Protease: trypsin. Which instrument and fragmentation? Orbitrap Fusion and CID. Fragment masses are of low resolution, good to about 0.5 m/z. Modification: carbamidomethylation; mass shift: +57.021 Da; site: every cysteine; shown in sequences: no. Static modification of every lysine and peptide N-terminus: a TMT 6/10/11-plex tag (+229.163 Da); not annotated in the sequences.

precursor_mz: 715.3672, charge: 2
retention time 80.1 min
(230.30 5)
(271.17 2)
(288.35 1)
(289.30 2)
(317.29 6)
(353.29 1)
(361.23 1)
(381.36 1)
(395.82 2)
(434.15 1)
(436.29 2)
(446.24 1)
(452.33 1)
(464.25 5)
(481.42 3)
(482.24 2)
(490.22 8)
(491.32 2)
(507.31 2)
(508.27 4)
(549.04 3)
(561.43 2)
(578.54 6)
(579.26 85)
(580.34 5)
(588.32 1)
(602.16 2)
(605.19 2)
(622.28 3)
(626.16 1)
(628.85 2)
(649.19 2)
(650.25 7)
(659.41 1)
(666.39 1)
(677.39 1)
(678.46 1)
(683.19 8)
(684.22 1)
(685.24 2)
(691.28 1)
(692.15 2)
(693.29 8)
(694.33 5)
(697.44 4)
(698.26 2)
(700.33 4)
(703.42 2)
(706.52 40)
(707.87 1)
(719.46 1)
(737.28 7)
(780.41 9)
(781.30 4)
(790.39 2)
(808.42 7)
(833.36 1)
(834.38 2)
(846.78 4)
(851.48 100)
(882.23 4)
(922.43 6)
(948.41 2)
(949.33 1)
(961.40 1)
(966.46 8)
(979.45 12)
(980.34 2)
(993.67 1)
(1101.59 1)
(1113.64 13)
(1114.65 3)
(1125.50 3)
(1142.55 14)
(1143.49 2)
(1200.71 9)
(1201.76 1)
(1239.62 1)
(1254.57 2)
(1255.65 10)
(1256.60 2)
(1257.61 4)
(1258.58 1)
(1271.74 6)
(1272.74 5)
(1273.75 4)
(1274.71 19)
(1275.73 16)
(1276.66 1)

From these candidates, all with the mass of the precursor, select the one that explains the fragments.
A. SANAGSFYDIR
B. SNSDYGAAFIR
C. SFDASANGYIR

(C)
b and y ions that find a matching peak: 6 for A, 6 for B and 18 for C.

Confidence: near certain
Peak labels: b1 = 317.29; b2 = 464.25; y4-18 = 490.22; y4 = 508.27; b3 = 579.26; b3 iso1 = 580.34; b4 = 650.25; y6 = 693.29; precursor-18(2+) = 706.52; b5 = 737.28; y7 = 780.41; y7 iso1 = 781.30; b6-18 = 790.39; b6 = 808.42; y8 = 851.48; b7 = 922.43; y9 = 966.46; b8 = 979.45; b8 iso1 = 980.34; y10 = 1113.64; y10 iso1 = 1114.65; b9-17 = 1125.50; b9 = 1142.55; b9 iso1 = 1143.49; b10 = 1255.65; b10 iso1 = 1256.60